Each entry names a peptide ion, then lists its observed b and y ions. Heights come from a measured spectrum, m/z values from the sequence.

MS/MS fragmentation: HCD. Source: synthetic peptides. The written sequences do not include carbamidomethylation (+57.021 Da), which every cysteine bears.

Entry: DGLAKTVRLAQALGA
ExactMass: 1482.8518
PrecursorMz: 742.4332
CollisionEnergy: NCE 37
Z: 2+
mz_array: [147.076,173.056,260.160,286.140,357.177,513.309,577.338,586.320,612.857,669.399,799.478,898.547,954.573,999.595,1025.610,1127.690,1153.669,1198.727,1224.706]
intensity_array: [0.24,0.11,0.13,1.00,0.16,0.09,0.64,0.07,0.41,0.12,0.12,0.21,0.09,0.79,0.20,0.47,0.22,0.50,0.25]
ion: ["y2","b2","y3","b3","b4","b10 2+","b11 2+","b6","b12 2+","b13 2+","y8","y9","b9","y10","b10","y11","b11","y12","b12"]

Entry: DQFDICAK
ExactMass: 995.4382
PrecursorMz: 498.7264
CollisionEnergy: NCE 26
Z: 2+
mz_array: [147.113,218.150,244.093,377.184,378.181,391.161,441.213,491.265,506.188,606.292,753.360]
intensity_array: [0.03,0.06,0.52,0.01,0.22,0.03,0.01,0.19,0.02,0.43,1.00]
ion: ["y1","y2","b2","y6 2+","y3","b3","y7 2+","y4","b4","y5","y6"]

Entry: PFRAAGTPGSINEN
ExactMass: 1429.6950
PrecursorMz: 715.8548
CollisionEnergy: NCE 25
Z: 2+
mz_array: [133.061,245.128,262.103,376.146,399.716,401.230,428.227,471.743,472.267,489.230,528.285,543.304,585.307,600.325,633.284,649.828,667.328,701.373,730.337,798.426,831.384,855.447,888.406,942.479,959.443,1030.480,1055.563,1169.606,1186.581,1298.649,1333.650]
intensity_array: [0.06,0.03,0.13,0.34,0.01,0.07,0.01,0.12,0.05,0.06,0.09,0.15,0.31,0.08,0.02,0.87,0.01,1.00,0.75,0.02,0.03,0.08,0.03,0.15,0.01,0.01,0.36,0.14,0.02,0.03,0.01]
ion: ["y1","b2","y2","y3","b8 2+","b3","b9 2+","b10 2+","b4","y4","b11 2+","b5","b12 2+","b6","y6","b13 2+","y13 2+","b7","y7","b8","y8","b9","y9","b10","y10","y11","b11","b12","y12","b13","y13"]